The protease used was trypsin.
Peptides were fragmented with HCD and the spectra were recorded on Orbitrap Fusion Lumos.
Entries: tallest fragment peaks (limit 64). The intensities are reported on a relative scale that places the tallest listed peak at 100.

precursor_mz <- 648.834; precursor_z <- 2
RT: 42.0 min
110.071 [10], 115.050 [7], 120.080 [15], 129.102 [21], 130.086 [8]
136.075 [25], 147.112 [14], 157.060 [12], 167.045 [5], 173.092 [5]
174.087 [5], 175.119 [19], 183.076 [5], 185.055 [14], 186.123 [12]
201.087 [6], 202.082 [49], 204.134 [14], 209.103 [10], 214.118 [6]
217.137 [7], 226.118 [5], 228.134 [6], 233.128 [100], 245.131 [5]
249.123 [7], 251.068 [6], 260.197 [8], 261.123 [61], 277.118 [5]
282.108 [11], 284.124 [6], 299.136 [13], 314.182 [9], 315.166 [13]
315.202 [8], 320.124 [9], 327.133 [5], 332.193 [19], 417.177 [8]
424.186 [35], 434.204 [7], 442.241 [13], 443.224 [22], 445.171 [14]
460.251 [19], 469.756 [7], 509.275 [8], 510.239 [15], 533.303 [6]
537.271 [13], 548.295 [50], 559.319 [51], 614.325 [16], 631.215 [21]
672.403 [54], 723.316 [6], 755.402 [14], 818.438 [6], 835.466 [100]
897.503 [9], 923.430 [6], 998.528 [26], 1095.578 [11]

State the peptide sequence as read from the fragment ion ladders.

Neutral mass 1295.653 Da (precursor m/z 648.834, 2+).

y ions read from the C-terminal end; the starting point is water plus a proton (19.018):
y1 147.112: +128.094 = K
y2 204.134: +57.022 = G
y3 332.193: +128.059 = Q
y4 460.251: +128.058 = Q
y5 559.319: +99.068 = V
y6 672.403: +113.084 = L/I
y7 835.466: +163.063 = Y
y8 998.528: +163.062 = Y
y9 1095.578: +97.050 = P
Gap between the last y ion and the whole peptide (MH+): 201.08 = a gap that may be N + S (this step gives no order)

b fragments, read from the N-terminus, starting with one proton (1.007):
b2 202.082: +201.075 = a gap that may be N + S (this step gives no order)
b3 299.136: +97.054 = P

Result: [gap 201.075]PYYLVQQGK, incomplete where a mass is shown. Each L may be isoleucine.

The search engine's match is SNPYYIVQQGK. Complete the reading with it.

201.075 = SN (calculated 201.075)
The peptide's calculated mass is 1295.651 Da.

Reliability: 0.99
Assignments:
| m/z | ion |
|---|---|
| 129.102 | y1-H2O |
| 130.086 | y1-NH3 |
| 136.075 | Y immonium |
| 147.112 | y1 |
| 174.087 | a2 |
| 185.055 | b2-NH3 |
| 186.123 | y2-H2O |
| 202.082 | b2 |
| 204.134 | y2 |
| 228.134 | VQ internal |
| 233.128 | PY-CO internal |
| 261.123 | PY internal |
| 282.108 | b3-NH3 |
| 299.136 | b3 |
| 314.182 | y3-H2O |
| 315.166 | y3-NH3 |
| 327.133 | YY internal |
| 332.193 | y3 |
| 424.186 | PYY internal |
| 442.241 | y4-H2O |
| 443.224 | y4-NH3 |
| 445.171 | b4-NH3 |
| 460.251 | y4 |
| 537.271 | PYYI internal |
| 548.295 | y9++ |
| 559.319 | y5 |
| 672.403 | y6 |
| 818.438 | y7-NH3 |
| 835.466 | y7 |
| 998.528 | y8 |
| 1095.578 | y9 |